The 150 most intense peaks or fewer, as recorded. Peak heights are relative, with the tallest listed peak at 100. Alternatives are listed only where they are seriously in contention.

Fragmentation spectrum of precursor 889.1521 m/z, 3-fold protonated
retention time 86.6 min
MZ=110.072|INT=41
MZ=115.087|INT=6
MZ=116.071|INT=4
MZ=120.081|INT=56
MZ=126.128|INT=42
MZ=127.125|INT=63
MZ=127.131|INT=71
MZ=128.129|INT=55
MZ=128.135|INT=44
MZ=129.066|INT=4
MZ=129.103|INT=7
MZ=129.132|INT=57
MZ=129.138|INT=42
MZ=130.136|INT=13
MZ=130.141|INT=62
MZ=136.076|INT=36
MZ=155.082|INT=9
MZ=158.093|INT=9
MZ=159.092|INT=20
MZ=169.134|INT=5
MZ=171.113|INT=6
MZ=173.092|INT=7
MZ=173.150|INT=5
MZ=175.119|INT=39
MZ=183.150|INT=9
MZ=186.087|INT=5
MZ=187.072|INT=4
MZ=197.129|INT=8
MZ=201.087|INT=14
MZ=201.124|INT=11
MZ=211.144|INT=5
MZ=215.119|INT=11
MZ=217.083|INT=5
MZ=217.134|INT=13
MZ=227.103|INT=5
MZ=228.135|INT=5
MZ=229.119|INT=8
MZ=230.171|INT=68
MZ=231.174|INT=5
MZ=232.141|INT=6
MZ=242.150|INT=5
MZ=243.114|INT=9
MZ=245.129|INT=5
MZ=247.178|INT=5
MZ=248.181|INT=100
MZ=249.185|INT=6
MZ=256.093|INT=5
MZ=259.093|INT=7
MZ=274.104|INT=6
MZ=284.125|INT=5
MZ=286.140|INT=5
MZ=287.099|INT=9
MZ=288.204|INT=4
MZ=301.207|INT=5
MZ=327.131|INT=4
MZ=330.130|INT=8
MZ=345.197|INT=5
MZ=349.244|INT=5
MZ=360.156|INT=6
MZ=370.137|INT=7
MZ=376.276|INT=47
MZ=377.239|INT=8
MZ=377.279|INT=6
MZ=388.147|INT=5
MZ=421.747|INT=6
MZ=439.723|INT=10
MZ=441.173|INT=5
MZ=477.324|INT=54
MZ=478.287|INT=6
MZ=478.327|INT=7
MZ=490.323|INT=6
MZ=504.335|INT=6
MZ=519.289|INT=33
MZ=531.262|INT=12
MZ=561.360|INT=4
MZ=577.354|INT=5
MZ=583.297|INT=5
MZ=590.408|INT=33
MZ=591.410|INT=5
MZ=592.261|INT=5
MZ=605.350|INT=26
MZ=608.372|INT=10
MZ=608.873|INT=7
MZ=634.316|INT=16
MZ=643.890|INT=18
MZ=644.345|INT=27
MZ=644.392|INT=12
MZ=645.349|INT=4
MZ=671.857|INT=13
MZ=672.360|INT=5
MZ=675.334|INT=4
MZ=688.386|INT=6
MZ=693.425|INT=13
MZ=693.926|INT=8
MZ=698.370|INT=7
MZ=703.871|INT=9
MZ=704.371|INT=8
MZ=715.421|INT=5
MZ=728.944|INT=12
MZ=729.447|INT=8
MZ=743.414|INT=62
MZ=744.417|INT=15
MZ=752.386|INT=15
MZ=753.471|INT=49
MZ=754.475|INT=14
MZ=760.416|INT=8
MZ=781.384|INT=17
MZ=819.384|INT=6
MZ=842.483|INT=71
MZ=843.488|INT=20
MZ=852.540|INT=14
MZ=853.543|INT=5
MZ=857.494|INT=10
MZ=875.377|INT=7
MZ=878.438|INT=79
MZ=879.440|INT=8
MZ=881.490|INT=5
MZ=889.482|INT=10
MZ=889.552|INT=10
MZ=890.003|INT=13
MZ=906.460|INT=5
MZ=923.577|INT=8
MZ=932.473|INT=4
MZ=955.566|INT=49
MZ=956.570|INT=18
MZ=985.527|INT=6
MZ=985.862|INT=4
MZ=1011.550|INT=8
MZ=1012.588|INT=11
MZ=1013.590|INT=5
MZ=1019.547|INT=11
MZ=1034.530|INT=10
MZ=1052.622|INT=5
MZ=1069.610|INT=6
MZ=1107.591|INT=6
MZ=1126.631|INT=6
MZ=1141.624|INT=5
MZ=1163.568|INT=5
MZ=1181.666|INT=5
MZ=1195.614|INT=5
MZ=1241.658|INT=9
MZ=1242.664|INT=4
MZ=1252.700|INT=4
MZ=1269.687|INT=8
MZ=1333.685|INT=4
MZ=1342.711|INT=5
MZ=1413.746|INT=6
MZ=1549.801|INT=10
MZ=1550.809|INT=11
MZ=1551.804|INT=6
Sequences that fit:
  (+229.16)-DGELVVIGGGDTAAEEAVYLTK(+229.16)	firm, 99%
Chemical formula: C112[13C]8H195N25[15N]2O40 | Theoretical neutral mass: 2664.4264 Da | Mass error: +3.0 ppm | Residues the ladder does not order: G2-E3
Ion assignments: 376.28 [y1], 477.32 [y2], 590.41 [y3], 753.47 [y4], 377.24 [y4^2+], 852.54 [y5], 923.58 [y6], 1052.62 [y7], 1181.67 [y8], 1252.70 [y9], 1011.55 [y18^2+], 345.20 [b1], 531.26 [b3], 644.35 [b4], 743.41 [b5], 842.48 [b6], 955.57 [b7], 1012.59 [b8], 1069.61 [b9], 1126.63 [b10], 1241.66 [b11], 1342.71 [b12], 1413.75 [b13], 715.42 [a5], 228.14 [internal IGG], 256.09 [internal GDT-H2O], 274.10 [internal GDT], 287.10 [internal GGGD], 330.13 [internal AEE], 136.08 [immonium Y], 230.17 [intact tag], 126.13 [tag reporter], 127.13 [tag reporter], 127.13 [tag reporter], 128.13 [tag reporter], 128.14 [tag reporter], 129.13 [tag reporter], 129.14 [tag reporter], 130.14 [tag reporter], 130.14 [tag reporter], 231.17 [intact tag iso1], 377.28 [y1 iso1], 478.33 [y2 iso1], 591.41 [y3 iso1], 645.35 [b4 iso1], 744.42 [b5 iso1], 754.48 [y4 iso1], 843.49 [b6 iso1], 853.54 [y5 iso1], 956.57 [b7 iso1], 1013.59 [b8 iso1], 1242.66 [b11 iso1]

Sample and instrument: In terms of species, the sample is from Synechococcus elongatus PCC 7942 = FACHB-805. Experimental condition: strain: PCC 7942; method: TMT labelling, nanoLC-MS/MS Q Exactive HF-X, HCD DDA; mixed conditions: uninduced, 2 h induced, 4 h induced degron system (3 replicates each). Digestion of the proteins employed trypsin.